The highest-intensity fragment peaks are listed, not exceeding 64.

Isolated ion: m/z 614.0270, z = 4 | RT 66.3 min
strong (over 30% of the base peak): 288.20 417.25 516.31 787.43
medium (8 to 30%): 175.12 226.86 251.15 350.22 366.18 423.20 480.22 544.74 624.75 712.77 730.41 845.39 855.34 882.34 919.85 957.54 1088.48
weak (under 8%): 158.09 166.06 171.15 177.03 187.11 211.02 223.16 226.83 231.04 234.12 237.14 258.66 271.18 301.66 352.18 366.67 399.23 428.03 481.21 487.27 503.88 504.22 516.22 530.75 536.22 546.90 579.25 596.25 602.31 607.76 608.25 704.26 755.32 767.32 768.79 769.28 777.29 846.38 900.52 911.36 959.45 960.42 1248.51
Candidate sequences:
1. LHVHDENNEC(gsh)GIGDVVEIR (85%)
Formula: C99H157N31O38S2 | Calculated monoisotopic mass: 2452.0747 Da | Share of listed intensity explained: 71% | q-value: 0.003 | Protein match: Small ribosomal subunit protein uS17 (rpsQ, P0AG65)
Peak labels: 175.12 (y1 +R); 288.20 (y2 +I); 417.25 (y3 +E); 516.31 (y4 +V); 258.66 (y4²⁺); 730.41 (y6 +DV); 787.43 (y7 +G); 900.52 (y8 +I); 957.54 (y9 +G); 251.15 (b2 +LH); 350.22 (b3 +V); 487.27 (b4 +H); 301.66 (b5²⁺ +D); 366.18 (b6²⁺ +E); 845.39 (b7 +N); 423.20 (b7²⁺); 480.22 (b8²⁺ +N); 1088.48 (b9 +E); 544.74 (b9²⁺); 777.29 (b11²⁺ +C(gsh)G); 919.85 (b14²⁺ +IGD); 158.09 (y1-NH3); 271.18 (y2-NH3); 399.23 (y3-H2O); 536.22 (b9-NH3²⁺); 223.16 (a2); 237.14 (int(HV))

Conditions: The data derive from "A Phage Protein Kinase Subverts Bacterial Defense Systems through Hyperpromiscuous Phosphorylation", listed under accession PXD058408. This sample is of Escherichia coli origin. Experimental condition: material: cells. The sample was digested using trypsin. Ions fragmented via HCD.